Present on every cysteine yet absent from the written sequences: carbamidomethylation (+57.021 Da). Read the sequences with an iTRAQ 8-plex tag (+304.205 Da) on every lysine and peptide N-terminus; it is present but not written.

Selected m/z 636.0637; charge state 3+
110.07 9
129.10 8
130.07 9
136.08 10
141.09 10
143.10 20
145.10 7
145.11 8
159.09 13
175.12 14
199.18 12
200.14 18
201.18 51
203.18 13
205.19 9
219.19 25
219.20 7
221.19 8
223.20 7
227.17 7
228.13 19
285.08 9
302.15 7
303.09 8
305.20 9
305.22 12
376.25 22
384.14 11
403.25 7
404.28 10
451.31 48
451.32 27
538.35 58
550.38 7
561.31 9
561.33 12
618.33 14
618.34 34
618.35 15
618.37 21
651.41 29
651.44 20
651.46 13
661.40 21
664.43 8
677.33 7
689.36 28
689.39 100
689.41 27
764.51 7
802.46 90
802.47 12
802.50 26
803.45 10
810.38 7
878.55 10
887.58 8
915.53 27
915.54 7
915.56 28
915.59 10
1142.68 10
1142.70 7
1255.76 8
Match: AGQGALLLNILSK
Confidence in the match: 99%
Mods: only the fixed ones
Matched intensity: 29%
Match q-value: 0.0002
Peaks accounted for:
110.07 9 ?
129.10 8 ?
130.07 9 ?
136.08 10 ?
141.09 10 ?
143.10 20 ?
145.10 7 ?
145.11 8 ?
159.09 13 ?
175.12 14 ?
199.18 12 ?
200.14 18 ?
201.18 51 ?
203.18 13 ?
205.19 9 ?
219.19 25 ?
219.20 7 ?
221.19 8 ?
223.20 7 ?
227.17 7 ?
228.13 19 ?
285.08 9 ?
302.15 7 ?
303.09 8 ?
305.20 9 ?
305.22 12 ?
376.25 22 b1
384.14 11 ?
403.25 7 ?
404.28 10 ?
451.31 48 ?
451.32 27 y1
538.35 58 y2
550.38 7 ?
561.31 9 ?
561.33 12 b3
618.33 14 ?
618.34 34 ?
618.35 15 b4
618.37 21 ?
651.41 29 ?
651.44 20 y3
651.46 13 ?
661.40 21 ?
664.43 8 y10-H2O^2
677.33 7 ?
689.36 28 ?
689.39 100 b5
689.41 27 ?
764.51 7 y4
802.46 90 ?
802.47 12 b6
802.50 26 ?
803.45 10 ?
810.38 7 ?
878.55 10 y5
887.58 8 ?
915.53 27 ?
915.54 7 ?
915.56 28 b7
915.59 10 ?
1142.68 10 b9
1142.70 7 ?
1255.76 8 b10

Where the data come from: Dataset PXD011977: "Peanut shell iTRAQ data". The sample was prepared from Arachis hypogaea. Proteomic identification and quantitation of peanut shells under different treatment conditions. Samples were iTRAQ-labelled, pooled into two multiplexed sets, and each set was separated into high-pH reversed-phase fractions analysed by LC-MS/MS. Conditions of this sample: run type: fraction series; material: shell; extract: high-pH reversed-phase peptide fraction; itraq channels: mixed treatment conditions. The peptides result from digestion with trypsin. The mass spectrometer used for acquisition was TripleTOF 5600.